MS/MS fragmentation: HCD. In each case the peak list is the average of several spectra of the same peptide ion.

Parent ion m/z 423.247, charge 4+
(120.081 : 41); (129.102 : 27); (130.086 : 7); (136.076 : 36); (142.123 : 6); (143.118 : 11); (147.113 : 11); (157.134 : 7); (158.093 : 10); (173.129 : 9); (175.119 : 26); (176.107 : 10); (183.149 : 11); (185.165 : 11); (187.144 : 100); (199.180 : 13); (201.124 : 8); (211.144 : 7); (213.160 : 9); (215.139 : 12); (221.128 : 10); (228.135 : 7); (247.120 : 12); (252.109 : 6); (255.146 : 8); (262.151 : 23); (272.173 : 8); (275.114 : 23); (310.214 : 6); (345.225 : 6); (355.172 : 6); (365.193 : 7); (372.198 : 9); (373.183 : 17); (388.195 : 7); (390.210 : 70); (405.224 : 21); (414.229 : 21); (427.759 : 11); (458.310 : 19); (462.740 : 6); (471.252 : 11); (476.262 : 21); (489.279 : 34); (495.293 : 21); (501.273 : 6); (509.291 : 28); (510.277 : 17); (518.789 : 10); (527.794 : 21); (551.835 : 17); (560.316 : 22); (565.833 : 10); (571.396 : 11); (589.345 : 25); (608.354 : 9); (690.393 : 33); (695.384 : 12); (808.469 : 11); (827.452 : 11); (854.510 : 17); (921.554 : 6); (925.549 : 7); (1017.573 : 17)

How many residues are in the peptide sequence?
The peptide is 14 residues long.

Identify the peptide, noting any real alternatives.
VKDRILEYLAVQSR
Est. probability: 99%
Runners-up: none

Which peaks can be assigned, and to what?
- 136.076: imm Y
- 158.093: y1-17
- 175.119: y1
- 211.144: b2-17
- 262.151: y2
- 372.198: y3-18
- 373.183: y3-17
- 390.210: y3
- 427.759: b7^2
- 489.279: y4
- 509.291: b8^2
- 560.316: y5
- 565.833: b9^2
- 854.510: b7
- 1017.573: b8

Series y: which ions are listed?
y1, y2, y3, y4 and y5.

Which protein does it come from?
Lon protease (lon, P0A9M0), residues 330 to 343.